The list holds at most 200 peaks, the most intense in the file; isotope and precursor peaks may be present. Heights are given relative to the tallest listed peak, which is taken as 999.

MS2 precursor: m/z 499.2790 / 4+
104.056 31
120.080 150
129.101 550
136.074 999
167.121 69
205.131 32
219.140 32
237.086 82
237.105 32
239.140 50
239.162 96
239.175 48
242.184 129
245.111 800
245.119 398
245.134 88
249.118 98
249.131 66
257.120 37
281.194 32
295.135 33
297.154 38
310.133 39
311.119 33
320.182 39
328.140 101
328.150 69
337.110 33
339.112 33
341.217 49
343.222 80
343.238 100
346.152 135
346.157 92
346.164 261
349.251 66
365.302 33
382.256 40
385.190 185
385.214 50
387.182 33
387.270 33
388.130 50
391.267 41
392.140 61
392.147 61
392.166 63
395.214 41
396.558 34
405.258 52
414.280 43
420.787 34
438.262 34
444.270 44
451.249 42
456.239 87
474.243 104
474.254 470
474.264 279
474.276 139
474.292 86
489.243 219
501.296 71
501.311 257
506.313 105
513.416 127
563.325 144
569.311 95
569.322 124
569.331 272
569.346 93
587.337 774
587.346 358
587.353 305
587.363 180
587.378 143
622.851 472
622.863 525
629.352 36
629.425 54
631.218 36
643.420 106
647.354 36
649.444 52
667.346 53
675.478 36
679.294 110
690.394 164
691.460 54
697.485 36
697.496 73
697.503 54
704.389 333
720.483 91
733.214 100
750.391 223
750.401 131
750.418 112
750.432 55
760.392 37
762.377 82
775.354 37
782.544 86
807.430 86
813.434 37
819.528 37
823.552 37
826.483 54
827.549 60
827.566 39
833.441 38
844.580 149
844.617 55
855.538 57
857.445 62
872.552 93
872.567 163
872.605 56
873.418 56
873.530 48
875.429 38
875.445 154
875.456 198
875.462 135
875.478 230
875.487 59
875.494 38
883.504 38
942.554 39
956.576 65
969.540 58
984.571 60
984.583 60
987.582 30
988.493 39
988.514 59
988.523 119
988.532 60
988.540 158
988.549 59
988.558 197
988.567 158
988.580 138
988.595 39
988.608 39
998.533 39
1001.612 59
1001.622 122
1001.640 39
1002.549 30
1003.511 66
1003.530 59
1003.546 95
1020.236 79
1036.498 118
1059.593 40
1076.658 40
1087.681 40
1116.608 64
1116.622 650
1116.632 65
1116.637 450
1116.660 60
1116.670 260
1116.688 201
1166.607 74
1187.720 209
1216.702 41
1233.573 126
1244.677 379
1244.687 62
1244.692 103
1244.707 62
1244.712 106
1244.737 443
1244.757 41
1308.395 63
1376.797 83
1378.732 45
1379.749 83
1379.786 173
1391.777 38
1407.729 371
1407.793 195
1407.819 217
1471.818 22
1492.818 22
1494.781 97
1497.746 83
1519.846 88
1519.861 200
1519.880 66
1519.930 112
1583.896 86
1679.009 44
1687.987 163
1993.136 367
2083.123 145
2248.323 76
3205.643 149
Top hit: KLLRTLFEDAGYLKTPE
Est. probability: 99%
Modified residues: none
Mass error: -0.8 ppm
Protein match: N-acetylglucosamine-1-phosphotransferase subunit gamma (GNPTG, Q9UJJ9)
Measured neutral mass: 1993.087 Da
Peak assignments:
120.08	immonium F
136.07	immonium Y
242.18	b2
245.11	y2
328.15	y3-H2O
343.24	internal LKT
346.16	y3
392.15	internal FED
395.21	y7-H2O^2
396.56	b10^3
456.24	y4-H2O
474.25	y4
501.31	b8^2
569.33	y5-H2O
587.34	y5
622.85	b11^2
704.39	b12^2
750.40	y6
807.43	y7
844.58	a7
855.54	b7-NH3
872.57	b7
875.48	b15^2
984.58	b8-NH3
1001.62	b8
1116.64	b9
1216.70	a11
1244.69	b11
1379.75	a12
1407.79	b12

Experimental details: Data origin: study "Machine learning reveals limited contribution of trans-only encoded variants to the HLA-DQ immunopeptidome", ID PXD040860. Species: Homo sapiens. Experimental condition: run type: fraction series; strain: IHW09004; material: HLA-homozygous B lymphoblastoid cells; medium: RPMI with 15% fetal bovine serum and sodium pyruvate; extract: HLA-DQ-bound peptides (SPVL3 antibody affinity eluate); fraction: RP-HPLC fraction 24. Digestion protocol: none (no protease). Spectra were acquired on TripleTOF 5600.